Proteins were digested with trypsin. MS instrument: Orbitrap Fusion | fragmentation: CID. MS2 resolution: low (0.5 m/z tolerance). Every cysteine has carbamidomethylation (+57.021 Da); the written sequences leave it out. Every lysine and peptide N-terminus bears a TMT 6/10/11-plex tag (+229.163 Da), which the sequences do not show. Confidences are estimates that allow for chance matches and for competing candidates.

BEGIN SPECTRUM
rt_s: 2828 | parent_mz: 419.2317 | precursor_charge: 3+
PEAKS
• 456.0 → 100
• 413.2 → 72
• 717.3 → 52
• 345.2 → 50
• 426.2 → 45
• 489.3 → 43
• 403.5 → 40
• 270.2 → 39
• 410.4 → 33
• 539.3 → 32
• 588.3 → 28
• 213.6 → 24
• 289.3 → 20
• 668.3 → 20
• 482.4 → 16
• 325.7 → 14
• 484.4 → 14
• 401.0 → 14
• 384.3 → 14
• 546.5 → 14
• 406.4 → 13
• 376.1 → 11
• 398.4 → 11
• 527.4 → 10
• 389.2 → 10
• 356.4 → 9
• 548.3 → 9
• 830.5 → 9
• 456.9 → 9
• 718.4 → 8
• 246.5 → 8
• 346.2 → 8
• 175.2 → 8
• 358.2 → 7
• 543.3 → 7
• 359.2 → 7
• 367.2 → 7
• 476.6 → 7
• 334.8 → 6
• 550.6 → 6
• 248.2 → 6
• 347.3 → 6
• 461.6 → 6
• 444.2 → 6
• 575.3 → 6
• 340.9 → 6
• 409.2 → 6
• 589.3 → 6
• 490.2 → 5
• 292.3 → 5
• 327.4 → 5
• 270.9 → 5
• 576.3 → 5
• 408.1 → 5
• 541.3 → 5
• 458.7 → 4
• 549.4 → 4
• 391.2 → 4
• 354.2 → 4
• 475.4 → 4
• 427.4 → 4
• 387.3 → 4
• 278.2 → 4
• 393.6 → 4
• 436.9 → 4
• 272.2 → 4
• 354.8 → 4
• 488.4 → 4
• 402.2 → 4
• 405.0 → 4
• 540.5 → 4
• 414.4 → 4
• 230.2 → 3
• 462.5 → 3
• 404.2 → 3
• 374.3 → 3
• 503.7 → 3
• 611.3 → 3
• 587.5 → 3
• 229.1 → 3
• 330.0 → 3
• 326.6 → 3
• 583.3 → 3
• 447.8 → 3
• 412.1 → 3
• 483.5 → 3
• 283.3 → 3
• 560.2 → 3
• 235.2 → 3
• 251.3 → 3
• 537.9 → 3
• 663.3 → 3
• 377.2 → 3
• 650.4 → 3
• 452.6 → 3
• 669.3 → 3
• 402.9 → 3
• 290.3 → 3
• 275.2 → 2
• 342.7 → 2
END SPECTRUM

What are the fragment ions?
175.2: y1+, 426.2: y3+, 213.6: y3++, 539.3: y4+, 270.2: y4++, 668.3: y5+, 384.3: y6++, 358.2: b2+, 489.3: b3+, 588.3: b4+, 717.3: b5+, 830.5: b6+, 484.4: b7++, 325.7: y5-H2O++, 413.2: prec-H2O+++, 427.4: y3+ 13C, 490.2: b3+ 13C, 540.5: y4+ 13C, 589.3: b4+ 13C, 669.3: y5+ 13C, 718.4: b5+ 13C

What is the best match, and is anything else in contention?
AGMVEIHNR
Conf.: 99%

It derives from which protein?
PPM-type phosphatase domain-containing protein (PAPYR_5329, A0ABQ8UMV2), residues 205 to 213.

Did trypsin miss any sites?
No missed cleavages.